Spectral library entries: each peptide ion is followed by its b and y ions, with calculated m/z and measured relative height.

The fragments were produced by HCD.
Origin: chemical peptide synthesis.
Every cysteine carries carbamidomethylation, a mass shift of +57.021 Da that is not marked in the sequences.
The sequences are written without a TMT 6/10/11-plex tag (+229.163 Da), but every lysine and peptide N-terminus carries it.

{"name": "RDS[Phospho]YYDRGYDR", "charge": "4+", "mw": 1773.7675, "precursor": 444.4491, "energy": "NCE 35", "masses": [175.119,193.639,251.153,290.146,333.670,391.183,453.209,472.715,501.298,510.231,554.246,555.229,637.746], "heights": [0.780,0.150,0.730,0.170,0.580,0.260,0.130,1.000,0.110,0.380,0.450,0.100,0.040], "label": ["y1","b1^2+","b2^2+","y2","y5^2+","y6^2+","y3","y7^2+","b2","y4","y8^2+","b6^2+","y9^2+"]}

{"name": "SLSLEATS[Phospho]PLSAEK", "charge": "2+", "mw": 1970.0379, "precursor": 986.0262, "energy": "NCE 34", "masses": [317.202,376.276,430.286,505.318,517.318,576.355,630.402,663.387,759.445,776.472,830.482,873.524,931.530], "heights": [0.340,1.000,0.310,0.200,0.400,0.270,0.260,0.270,0.570,0.060,0.350,0.870,0.140], "label": ["b1","y1","b2","y2","b3","y3","b4","y4","b5","y5","b6","y6","b7"]}

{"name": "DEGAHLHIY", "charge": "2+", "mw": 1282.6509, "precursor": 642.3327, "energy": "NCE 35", "masses": [182.081,295.165,345.197,370.182,426.724,432.224,474.240,495.254,531.261,545.308,551.796,602.298,739.357,810.426,852.441], "heights": [0.090,0.060,0.240,0.960,0.290,0.220,0.070,1.000,0.080,0.030,0.210,0.470,0.820,0.050,0.660], "label": ["y1","y2","b1","b5^2+","b6^2+","y3","b2","b7^2+","b3","y4","b8^2+","b4","b5","y7","b6"]}

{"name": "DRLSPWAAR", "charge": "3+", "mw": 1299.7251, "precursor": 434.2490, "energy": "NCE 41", "masses": [175.119,246.156,251.153,300.666,307.695,317.193,345.197,351.211,399.737,478.775,492.777,503.272,528.295,600.325,687.357,800.441], "heights": [1.000,0.080,0.200,0.050,0.020,0.290,0.200,0.090,0.030,0.390,0.160,0.300,0.070,0.340,0.150,0.110], "label": ["y1","y2","b2^2+","y5^2+","b3^2+","y3","b1","b4^2+","b5^2+","y8^2+","b6^2+","y4","b7^2+","y5","y6","y7"]}

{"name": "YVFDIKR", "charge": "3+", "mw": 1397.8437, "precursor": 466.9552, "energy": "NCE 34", "masses": [175.119,266.692,323.234,380.748,393.234,454.282,492.302,503.816,612.873,639.370,754.397], "heights": [0.190,0.020,1.000,0.020,0.090,0.020,0.130,0.040,0.160,0.040,0.330], "label": ["y1","y2^2+","y3^2+","y4^2+","b1","y5^2+","b2","y6^2+","b6^2+","b3","b4"]}

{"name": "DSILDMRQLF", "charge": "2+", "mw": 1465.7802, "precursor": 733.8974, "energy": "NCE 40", "masses": [166.086,279.170,345.197,407.229,432.229,530.787,545.313,563.330,594.816,651.358,658.397,694.370,773.424,809.397,904.465,922.482,1035.566,1060.566,1122.598], "heights": [0.100,0.040,0.330,0.020,0.320,0.180,0.390,0.040,0.060,0.030,0.250,1.000,0.940,0.040,0.090,0.050,0.030,0.010,0.170], "label": ["y1","y2","b1","y3","b2","b7^2+","b3","y4","b8^2+","b9^2+","b4","y5","b5","y6","b6","y7","y8","b7","y9"]}

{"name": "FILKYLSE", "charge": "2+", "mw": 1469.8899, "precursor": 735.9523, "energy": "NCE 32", "masses": [235.092,377.239,480.836,490.323,562.368,603.407,618.910,662.426,868.498,960.665,981.582,1094.666,1123.728], "heights": [0.030,0.290,0.370,0.210,0.600,0.150,1.000,0.490,0.150,0.020,0.170,0.150,0.010], "label": ["y2","b1","b4^2+","b2","b5^2+","b3","b6^2+","b7^2+","y5","b4","y6","y7","b5"]}

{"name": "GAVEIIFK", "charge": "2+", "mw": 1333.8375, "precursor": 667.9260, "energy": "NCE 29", "masses": [358.229,376.276,457.297,523.344,586.340,636.428,699.424,749.512,812.508,878.555,959.576,977.623], "heights": [0.450,0.820,0.630,1.000,0.900,0.970,0.790,0.540,0.740,0.710,0.580,0.570], "label": ["b2","y1","b3","y2","b4","y3","b5","y4","b6","y5","b7","y6"]}

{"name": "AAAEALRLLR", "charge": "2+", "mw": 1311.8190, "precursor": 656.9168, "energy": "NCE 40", "masses": [175.119,288.203,301.207,371.258,372.244,401.287,443.282,456.777,513.319,569.861,572.324,643.361,741.509,756.445,870.552,912.546,941.589,1012.626,1025.630], "heights": [1.000,0.081,0.473,0.041,0.297,0.162,0.243,0.378,0.095,0.108,0.500,0.581,0.122,0.284,0.122,0.095,0.081,0.095,0.068], "label": ["y1","y2","b1","y6^2+","b2","y3","b3","b7^2+","b8^2+","b9^2+","b4","b5","y6","b6","y7","b7","y8","y9","b8"]}

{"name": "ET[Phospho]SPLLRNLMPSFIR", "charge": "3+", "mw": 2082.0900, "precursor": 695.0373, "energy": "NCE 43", "masses": [175.119,288.203,310.182,359.213,435.271,522.303,540.227,567.316,610.816,619.356,623.858,627.259,667.358,728.927,750.397,772.443,837.396,863.481,977.524], "heights": [1.000,0.090,0.050,0.240,0.070,0.090,0.030,0.030,0.040,0.670,0.060,0.060,0.070,0.130,0.260,0.230,0.070,0.200,0.260], "label": ["y1","y2","y5^2+","b1","y3","y4","b2","y9^2+","b8^2+","y5","y10^2+","b3","b9^2+","y12^2+","y6","y13^2+","b5","y7","y8"]}

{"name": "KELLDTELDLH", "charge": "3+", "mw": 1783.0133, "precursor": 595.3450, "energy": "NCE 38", "masses": [156.077,269.161,294.218,358.739,384.188,415.281,471.823,529.337,579.860,587.428,644.382,700.924,716.471,758.437,1057.666], "heights": [1.000,0.170,0.020,0.130,0.020,0.100,0.070,0.360,0.090,0.010,0.200,0.030,0.010,0.220,0.020], "label": ["y1","y2","b1^2+","b2^2+","y3","b3^2+","b4^2+","b5^2+","b6^2+","b1","b7^2+","b8^2+","b2","b9^2+","b5"]}

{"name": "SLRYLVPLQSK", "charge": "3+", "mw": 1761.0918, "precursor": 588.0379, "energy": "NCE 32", "masses": [232.158,293.697,296.187,317.202,352.729,375.229,376.276,401.255,430.286,431.771,450.789,463.308,481.305,529.832,586.387,591.366,650.403,666.914,693.919,704.450,723.456,749.451,801.503,862.535,900.572,961.603,1013.656,1171.740,1176.719,1299.799], "heights": [0.010,0.120,0.050,0.030,0.030,0.070,0.170,0.690,0.020,0.260,0.050,0.530,0.730,0.280,0.370,0.580,0.340,0.010,0.080,0.210,0.050,0.010,1.000,0.080,0.060,0.490,0.020,0.070,0.030,0.030], "label": ["y2^2+","b3^2+","y3^2+","b1","y4^2+","b4^2+","y1","y5^2+","b2","b5^2+","y6^2+","y2","b6^2+","b7^2+","b3","y3","b9^2+","y9^2+","b10^2+","y4","y10^2+","b4","y5","b5","y6","b6","y7","b8","y8","b9"]}

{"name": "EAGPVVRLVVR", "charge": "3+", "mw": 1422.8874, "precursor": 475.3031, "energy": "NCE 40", "masses": [175.119,274.187,321.724,359.213,371.258,373.256,430.250,469.319,469.785,486.340,487.271,497.830,526.327,533.348,575.861,584.324,683.393,782.461], "heights": [0.590,0.070,0.020,0.120,0.030,0.120,0.110,0.080,0.270,0.280,1.000,0.070,0.190,0.390,0.330,0.030,0.290,0.040], "label": ["y1","y2","y5^2+","b1","y6^2+","y3","b2","y8^2+","b7^2+","y4","b3","y9^2+","b8^2+","y10^2+","b9^2+","b4","b5","b6"]}

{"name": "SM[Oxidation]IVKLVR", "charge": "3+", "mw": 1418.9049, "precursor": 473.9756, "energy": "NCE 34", "masses": [175.119,274.187,317.202,372.768,387.271,422.303,464.238,478.845,517.328,552.362,573.870,577.322,623.404,676.390,744.529,843.598,956.682], "heights": [1.000,0.070,0.130,0.040,0.060,0.060,0.090,0.120,0.260,0.020,0.180,0.060,0.090,0.020,0.020,0.040,0.020], "label": ["y1","y2","b1","y4^2+","y3","y5^2+","b2","y6^2+","b5^2+","y7^2+","b6^2+","b3","b7^2+","b4","y4","y5","y6"]}